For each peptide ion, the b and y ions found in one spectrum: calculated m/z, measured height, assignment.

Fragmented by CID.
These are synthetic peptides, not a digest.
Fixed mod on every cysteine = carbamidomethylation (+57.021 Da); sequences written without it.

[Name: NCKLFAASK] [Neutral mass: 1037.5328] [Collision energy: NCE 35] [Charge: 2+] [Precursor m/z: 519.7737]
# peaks
[147.113,1] y1
[234.145,19] y2
[262.147,1] y5++
[275.081,34] b2
[305.182,16] y3
[318.689,1] y6++
[332.168,2] b5++
[376.219,25] y4
[382.737,12] y7++
[403.176,12] b3
[403.205,12] b7++
[446.721,2] b8++
[462.752,85] y8++
[516.260,1] b4
[523.287,10] y5
[636.372,100] y6
[663.328,9] b5
[734.365,8] b6
[764.466,81] y7
[805.403,16] b7
[892.435,11] b8
[924.497,3] y8

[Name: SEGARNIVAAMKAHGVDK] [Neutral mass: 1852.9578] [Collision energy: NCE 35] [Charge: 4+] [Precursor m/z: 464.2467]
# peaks
[147.113,2] y1
[181.108,1] y3++
[209.447,1] y6+++
[217.082,13] b2
[251.124,1] b5++
[252.145,1] y7+++
[262.140,1] y2
[274.103,1] b3
[278.148,1] y5++
[308.146,1] b6++
[313.666,1] y6++
[319.504,2] y9+++
[343.183,11] y10+++
[345.140,1] b4
[361.208,1] y3
[364.688,21] b7++
[376.206,10] y11+++
[377.714,2] y7++
[410.220,2] b12+++
[413.901,1] y12+++
[414.222,20] b8++
[418.230,5] y4
[433.899,2] b13+++
[443.234,8] y8++
[449.741,12] b9++
[451.915,3] y13+++
[478.753,15] y9++
[479.586,9] b14+++
[485.259,1] b10++
[498.593,1] b15+++
[501.242,2] b5
[503.949,5] y14+++
[514.271,100] y10++
[527.628,10] y15+++
[531.616,1] b16+++
[555.289,4] y5
[563.805,28] y11++
[569.958,15] b17+++
[589.649,16] y17+++
[614.827,2] b12++
[615.284,3] b6
[620.348,1] y12++
[626.326,3] y6
[650.346,1] b13++
[677.369,1] y13++
[728.369,14] b7
[747.386,1] b15++
[754.421,2] y7
[755.420,1] y14++
[819.449,1] y16++
[827.437,3] b8
[854.433,1] b17++
[885.461,1] y8
[898.474,1] b9
[956.498,1] y9
[969.511,1] b10
[1027.535,1] y10
[1100.552,1] b11

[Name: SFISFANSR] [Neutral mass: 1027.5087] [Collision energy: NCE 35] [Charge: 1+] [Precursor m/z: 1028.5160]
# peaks
[348.192,31] b3
[376.194,23] y3
[435.224,34] b4
[447.231,59] y4
[582.292,25] b5
[594.299,100] y5
[653.329,74] b6
[681.331,75] y6
[767.372,26] b7
[794.416,69] y7
[854.404,50] b8
[941.484,24] y8

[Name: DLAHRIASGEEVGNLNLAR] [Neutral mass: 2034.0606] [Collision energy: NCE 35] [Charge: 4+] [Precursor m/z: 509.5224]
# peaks
[175.119,3] y1
[180.124,2] y3++
[198.443,1] b5+++
[219.111,3] b4++
[229.118,2] b2
[236.138,1] b6+++
[237.145,2] y4++
[246.156,11] y2
[259.817,1] b7+++
[293.687,7] y5++
[297.161,1] b5++
[300.155,1] b3
[350.709,8] y6++
[350.849,8] b10+++
[353.703,3] b6++
[359.240,22] y3
[379.219,9] y7++
[389.222,4] b7++
[393.863,4] b11+++
[426.886,8] b12+++
[428.754,3] y8++
[437.214,2] b4
[445.893,19] b13+++
[461.249,4] b9++
[473.283,61] y4
[483.908,17] b14+++
[493.275,10] y9++
[525.770,5] b10++
[559.617,11] b16+++
[579.311,2] y16+++
[586.307,17] y11++
[586.367,17] y5
[590.291,62] b11++
[593.315,6] b5
[597.311,25] b17+++
[602.990,3] y17+++
[620.990,5] b18+++
[629.823,7] y12++
[639.826,38] b12++
[640.685,43] y18+++
[665.341,2] y13++
[668.336,28] b13++
[700.410,8] y6
[725.358,100] b14++
[757.432,6] y7
[777.437,1] b7
[781.900,3] b15++
[838.921,9] b16++
[856.500,1] y8
[864.469,1] b8
[868.464,1] y16++
[903.982,1] y17++
[960.524,1] y18++
[1050.533,1] b10
[1179.575,1] b11

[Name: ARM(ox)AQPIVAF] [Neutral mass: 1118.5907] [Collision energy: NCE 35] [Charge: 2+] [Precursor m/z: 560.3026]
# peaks
[166.086,4] y1
[228.146,1] b2
[237.123,17] y2
[336.168,5] b6++
[336.192,5] y3
[375.181,1] b3
[392.710,3] b7++
[442.245,41] b8++
[446.218,3] b4
[449.276,1] y4
[477.763,100] b9++
[524.784,1] y9++
[546.329,29] y5
[574.277,29] b5
[671.329,1] b6
[674.387,1] y6
[745.424,1] y7
[784.413,13] b7
[883.482,35] b8
[892.460,1] y8
[954.519,5] b9

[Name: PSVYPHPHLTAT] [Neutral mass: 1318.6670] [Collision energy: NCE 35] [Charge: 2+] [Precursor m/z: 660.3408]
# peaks
[185.092,1] b2
[191.103,1] y2
[284.160,15] b3
[292.150,1] y3
[341.171,1] b6++
[388.706,1] y7++
[405.234,2] y4
[437.233,5] y8++
[447.224,20] b4
[458.227,3] b8++
[514.769,12] b9++
[518.764,5] y9++
[542.293,6] y5
[544.277,2] b5
[565.293,22] b10++
[568.298,8] y10++
[600.812,57] b11++
[611.814,8] y11++
[639.346,52] y6
[681.336,43] b6
[776.405,8] y7
[778.388,4] b7
[873.458,100] y8
[915.447,10] b8
[1028.531,14] b9
[1036.521,41] y9
[1129.579,2] b10
[1135.589,9] y10
[1200.616,1] b11
[1222.621,4] y11

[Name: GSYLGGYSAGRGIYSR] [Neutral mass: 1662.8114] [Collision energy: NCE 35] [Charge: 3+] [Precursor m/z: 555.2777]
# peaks
[175.119,1] y1
[213.111,1] y3++
[262.151,1] y2
[269.653,1] y4++
[298.164,1] y5++
[308.124,6] b3
[376.214,2] y6++
[404.725,2] y7++
[421.208,12] b4
[425.214,3] y3
[440.243,2] y8++
[478.230,3] b5
[483.759,2] y9++
[535.251,4] b6
[535.257,4] b11++
[538.298,1] y4
[563.767,1] b12++
[565.291,2] y10++
[593.802,19] y11++
[595.320,3] y5
[620.309,5] b13++
[622.313,100] y12++
[678.855,23] y13++
[698.314,1] b7
[701.841,1] b14++
[745.357,1] b15++
[751.421,1] y6
[760.386,4] y14++
[785.346,1] b8
[808.442,1] y7
[856.384,1] b9
[879.480,1] y8
[913.405,1] b10
[966.512,1] y9
[1069.506,1] b11
[1126.528,1] b12
[1239.612,1] b13